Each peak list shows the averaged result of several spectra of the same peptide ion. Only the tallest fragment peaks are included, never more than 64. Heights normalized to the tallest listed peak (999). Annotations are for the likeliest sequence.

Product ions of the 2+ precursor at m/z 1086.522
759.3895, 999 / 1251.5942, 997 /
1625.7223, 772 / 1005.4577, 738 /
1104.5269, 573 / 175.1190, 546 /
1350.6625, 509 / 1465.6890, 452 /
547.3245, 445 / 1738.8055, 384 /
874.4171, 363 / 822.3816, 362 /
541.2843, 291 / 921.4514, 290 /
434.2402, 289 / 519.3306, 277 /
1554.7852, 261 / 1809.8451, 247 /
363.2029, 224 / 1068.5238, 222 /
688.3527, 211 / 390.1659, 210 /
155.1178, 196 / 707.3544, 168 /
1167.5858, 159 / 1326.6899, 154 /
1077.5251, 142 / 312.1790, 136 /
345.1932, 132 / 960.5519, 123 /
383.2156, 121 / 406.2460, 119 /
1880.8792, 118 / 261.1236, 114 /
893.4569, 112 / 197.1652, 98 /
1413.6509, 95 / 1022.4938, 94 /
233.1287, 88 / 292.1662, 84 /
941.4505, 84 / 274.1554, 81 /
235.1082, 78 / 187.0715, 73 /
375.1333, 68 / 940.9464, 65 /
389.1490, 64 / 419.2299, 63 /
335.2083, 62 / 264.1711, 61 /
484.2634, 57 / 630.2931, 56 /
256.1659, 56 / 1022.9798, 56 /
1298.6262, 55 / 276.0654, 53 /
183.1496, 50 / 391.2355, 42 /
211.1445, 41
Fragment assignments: 175.12 -> y1 +R, 312.18 -> y2 +H, 383.22 -> y3 +A, 484.26 -> y4 +T, 541.28 -> y5 +G, 688.35 -> y6 +F, 759.39 -> y7 +A, 874.42 -> y8 +D, 1005.46 -> y9 +M, 1104.53 -> y10 +V, 1251.59 -> y11 +F, 1350.66 -> y12 +V, 1465.69 -> y13 +D, 1625.72 -> y14 +C[Carbamidomethyl], 1738.81 -> y15 +L, 1809.85 -> y16 +A, 1880.88 -> y17 +A, 940.95 -> y17(2+), 292.17 -> b2 +KY, 363.20 -> b3 +A, 434.24 -> b4 +A, 547.32 -> b5 +L, 707.35 -> b6 +C[Carbamidomethyl], 822.38 -> b7 +D, 921.45 -> b8 +V, 1068.52 -> b9 +F, 1167.59 -> b10 +V, 1298.63 -> b11 +M, 1413.65 -> b12 +D, 274.16 -> b2-H2O, 345.19 -> b3-H2O, 264.17 -> a2, 335.21 -> a3, 406.25 -> a4, 519.33 -> a5, 893.46 -> a8, 1077.53 -> precursor-H2O(2+), 187.07 -> internal DA, 235.11 -> internal YA, 256.17 -> internal AAL, 276.07 -> internal C[Carbamidomethyl]D, 375.13 -> internal C[Carbamidomethyl]DV, 389.15 -> internal LC[Carbamidomethyl]D, 419.23 -> internal YAAL, 941.45 -> y17(2+) iso1
Matches:
  KYAALC[Carbamidomethyl]DVFVMDAFGTAHR (secure, 99%)
Modifications: carbamidomethylation on C6
Calculated mass: 2171.0292 Da
Explained intensity: 88%
Protein: Phosphoglycerate kinase (pgk, P0A799)
Taxon: Escherichia coli
Order not fixed by the main ion series: K1-Y2

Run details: The origin of the sample is Escherichia coli. Dissociation method: HCD.